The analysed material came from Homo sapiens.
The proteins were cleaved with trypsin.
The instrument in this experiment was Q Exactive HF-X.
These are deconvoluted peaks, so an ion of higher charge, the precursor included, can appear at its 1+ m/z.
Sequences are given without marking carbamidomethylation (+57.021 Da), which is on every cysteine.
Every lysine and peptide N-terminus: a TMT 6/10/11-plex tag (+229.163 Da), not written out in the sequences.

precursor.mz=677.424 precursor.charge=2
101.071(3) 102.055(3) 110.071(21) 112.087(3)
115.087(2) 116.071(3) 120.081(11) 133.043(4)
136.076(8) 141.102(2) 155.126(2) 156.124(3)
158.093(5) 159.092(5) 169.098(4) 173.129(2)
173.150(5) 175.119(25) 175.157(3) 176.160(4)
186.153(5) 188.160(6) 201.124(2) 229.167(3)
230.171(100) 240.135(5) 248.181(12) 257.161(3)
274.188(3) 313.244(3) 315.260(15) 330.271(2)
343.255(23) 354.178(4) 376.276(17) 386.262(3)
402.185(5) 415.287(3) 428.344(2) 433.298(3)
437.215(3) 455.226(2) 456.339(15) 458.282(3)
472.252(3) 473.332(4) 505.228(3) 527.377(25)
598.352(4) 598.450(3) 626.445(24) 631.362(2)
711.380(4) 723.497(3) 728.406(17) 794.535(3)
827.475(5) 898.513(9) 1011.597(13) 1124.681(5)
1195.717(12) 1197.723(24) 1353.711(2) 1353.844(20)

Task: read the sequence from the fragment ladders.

The precursor m/z of 677.424 at charge 2+ translates to a neutral mass of 1352.833 Da.

y ladder (C-terminus first), start = water + proton (19.018):
y1 175.119: +156.101 = R
y2 274.188: +99.069 = V
y 728.406: +454.218 = an unread stretch
y 827.475: +99.069 = V
y 898.513: +71.038 = A
y 1011.597: +113.084 = L/I
What is left from the last y ion to MH+: 342.24 = L/I with the terminal +229.16

b series, N-terminal end first, starting from the mass of a proton (1.007):
b1 343.255: +342.248 = L/I with the terminal +229.16
b2 456.339: +113.084 = L/I
b3 527.377: +71.038 = A
b4 626.445: +99.068 = V
b5 723.497: +97.052 = P
b6 794.535: +71.038 = A

Joining the ladders at b 794.535 and y 274.188: 286.12 = an unread stretch

Reading, N- to C-terminus: LLAVPA<286.12>VR (unresolved stretches are given as masses). Any L could be I.

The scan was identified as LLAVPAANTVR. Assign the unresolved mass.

The gap of 286.12 is ANT, calculated 286.128.
The peptide's calculated mass is 1352.834 Da.

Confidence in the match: almost certain
Ions assigned: y1 at 175.119 | y2 at 274.188 | y7 at 728.406 | y8 at 827.475 | y9 at 898.513 | y10 at 1011.597 | b1 at 343.255 | b2 at 456.339 | b3 at 527.377 | b4 at 626.445 | b5 at 723.497 | b6 at 794.535 | y1-NH3 at 158.093 | y2-NH3 at 257.161 | y4-NH3 at 472.252 | y7-NH3 at 711.380 | a1 at 315.260 | a2 at 428.344 | a4 at 598.450 | precursor at 1353.844 | int(PAA) at 240.135 | int(PAAN) at 354.178 | int(PAANT) at 455.226 | imm. R-NH3 at 112.087 | cleaved tag at 230.171